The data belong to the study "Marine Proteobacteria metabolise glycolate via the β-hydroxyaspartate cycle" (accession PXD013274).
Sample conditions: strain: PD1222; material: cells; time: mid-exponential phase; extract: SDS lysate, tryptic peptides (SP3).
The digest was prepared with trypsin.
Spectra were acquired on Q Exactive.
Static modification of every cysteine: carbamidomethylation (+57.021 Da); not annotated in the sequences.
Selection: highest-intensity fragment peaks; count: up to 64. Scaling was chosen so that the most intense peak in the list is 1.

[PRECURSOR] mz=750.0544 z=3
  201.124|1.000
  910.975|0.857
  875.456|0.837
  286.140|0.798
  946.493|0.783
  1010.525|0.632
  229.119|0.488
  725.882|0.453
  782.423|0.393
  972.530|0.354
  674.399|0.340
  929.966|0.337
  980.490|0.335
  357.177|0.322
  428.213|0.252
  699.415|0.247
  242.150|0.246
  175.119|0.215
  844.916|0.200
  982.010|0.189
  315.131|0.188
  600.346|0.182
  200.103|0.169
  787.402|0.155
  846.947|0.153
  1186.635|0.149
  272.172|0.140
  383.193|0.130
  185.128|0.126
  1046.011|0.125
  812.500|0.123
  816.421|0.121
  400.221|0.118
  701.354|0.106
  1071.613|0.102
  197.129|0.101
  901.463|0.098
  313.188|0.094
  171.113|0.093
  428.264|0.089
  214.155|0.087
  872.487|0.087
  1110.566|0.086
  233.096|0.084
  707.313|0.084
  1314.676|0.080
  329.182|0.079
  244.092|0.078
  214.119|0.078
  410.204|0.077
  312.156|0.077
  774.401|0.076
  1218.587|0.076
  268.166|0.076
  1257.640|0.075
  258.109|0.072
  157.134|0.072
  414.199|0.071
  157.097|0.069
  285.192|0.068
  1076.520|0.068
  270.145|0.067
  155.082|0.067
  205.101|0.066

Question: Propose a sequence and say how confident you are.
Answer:
1. DLGAAAGELPSRPSHDWTVLR - confident, 99%

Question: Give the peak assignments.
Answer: 175.12 y1, 674.40 y5, 1110.57 y9, 725.88 y12++, 782.42 y13++, 846.95 y14++, 875.46 y15++, 910.98 y16++, 946.49 y17++, 982.01 y18++, 1010.53 y19++, 229.12 b2, 286.14 b3, 357.18 b4, 428.21 b5, 410.20 b5-H2O, 201.12 a2, 329.18 a4, 400.22 a5, 171.11 int. LG, 200.10 int. GAA, 214.12 int. AAA, 242.15 int. LGA, 258.11 int. AGE, 313.19 int. LGAA

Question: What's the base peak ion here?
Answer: Ion: a2. m/z: 201.124. Corresponds to the first 2 residues (DL), charge 1+, minus CO.